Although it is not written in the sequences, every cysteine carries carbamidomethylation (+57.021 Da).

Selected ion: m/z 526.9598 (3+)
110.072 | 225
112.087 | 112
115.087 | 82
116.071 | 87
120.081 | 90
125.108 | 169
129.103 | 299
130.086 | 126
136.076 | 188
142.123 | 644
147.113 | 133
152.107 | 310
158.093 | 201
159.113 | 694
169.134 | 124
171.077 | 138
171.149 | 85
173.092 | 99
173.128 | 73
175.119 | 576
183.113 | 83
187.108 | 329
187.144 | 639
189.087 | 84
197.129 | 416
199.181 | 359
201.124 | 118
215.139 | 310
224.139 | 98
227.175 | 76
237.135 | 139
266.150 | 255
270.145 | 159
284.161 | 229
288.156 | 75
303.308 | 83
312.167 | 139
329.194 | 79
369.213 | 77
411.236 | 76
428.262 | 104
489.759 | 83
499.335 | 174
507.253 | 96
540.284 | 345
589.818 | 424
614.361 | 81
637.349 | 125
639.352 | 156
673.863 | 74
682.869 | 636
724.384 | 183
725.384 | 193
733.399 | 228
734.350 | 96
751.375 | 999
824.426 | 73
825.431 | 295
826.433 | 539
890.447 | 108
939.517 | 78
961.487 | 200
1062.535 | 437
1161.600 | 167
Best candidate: LTSVVTARPFGTSSR (0.99)
Chemical formula: C68H115N21O22 | Calculated monoisotopic mass: 1577.8526 Da | Cleavages seen: 9 of 14 | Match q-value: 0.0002 | From protein: LIM domain only 7 (Lmo7, A0AAQ4VMW3) | Location: 903-917 | Taxon: Mus musculus | Observed mass: 1577.858 Da | Residues the ladder does not order: A7-R8, P9-F10, G11-S14
Fragment ions:
110.072 | 225 "none"
112.087 | 112 "immonium R-NH3"
115.087 | 82 "none"
116.071 | 87 "none"
120.081 | 90 "immonium F"
125.108 | 169 "none"
129.103 | 299 "none"
130.086 | 126 "none"
136.076 | 188 "none"
142.123 | 644 "none"
147.113 | 133 "none"
152.107 | 310 "none"
158.093 | 201 "y1-NH3"
159.113 | 694 "internal SV-CO"
169.134 | 124 "none"
171.077 | 138 "internal TS-H2O"
171.149 | 85 "none"
173.092 | 99 "internal TA"
173.128 | 73 "internal VT-CO"
175.119 | 576 "y1"
183.113 | 83 "internal VT-H2O"
187.108 | 329 "internal SV"
187.144 | 639 "a2"
189.087 | 84 "internal TS"
197.129 | 416 "b2-H2O"
199.181 | 359 "none"
201.124 | 118 "internal VT"
215.139 | 310 "b2"
224.139 | 98 "none"
227.175 | 76 "none"
237.135 | 139 "none"
266.150 | 255 "none"
270.145 | 159 "internal TSV-H2O"
284.161 | 229 "b3-H2O"
288.156 | 75 "internal TSV"
303.308 | 83 "none"
312.167 | 139 "none"
329.194 | 79 "internal TAR"
369.213 | 77 "none"
411.236 | 76 "none"
428.262 | 104 "internal VTAR"
489.759 | 83 "y9²⁺"
499.335 | 174 "none"
507.253 | 96 "y5"
540.284 | 345 "y10²⁺"
589.818 | 424 "y11²⁺"
614.361 | 81 "none"
637.349 | 125 "none"
639.352 | 156 "y12²⁺"
673.863 | 74 "y13-H2O²⁺"
682.869 | 636 "y13²⁺"
724.384 | 183 "y14-H2O²⁺"
725.384 | 193 "none"
733.399 | 228 "y14²⁺"
734.350 | 96 "y7-NH3"
751.375 | 999 "y7"
824.426 | 73 "none"
825.431 | 295 "none"
826.433 | 539 "none"
890.447 | 108 "y8-NH3"
939.517 | 78 "none"
961.487 | 200 "y9-NH3"
1062.535 | 437 "y10-NH3"
1161.600 | 167 "y11-NH3"

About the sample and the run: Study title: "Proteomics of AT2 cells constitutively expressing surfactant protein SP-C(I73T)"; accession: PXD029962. The specimen is from Mus musculus. Sample conditions: strain: C57BL/6J; material: isolated lung alveolar type 2 cells; genotype: wild type (WT/CreERT). Digestion: trypsin. Run on Q Exactive HF, fragmented with HCD.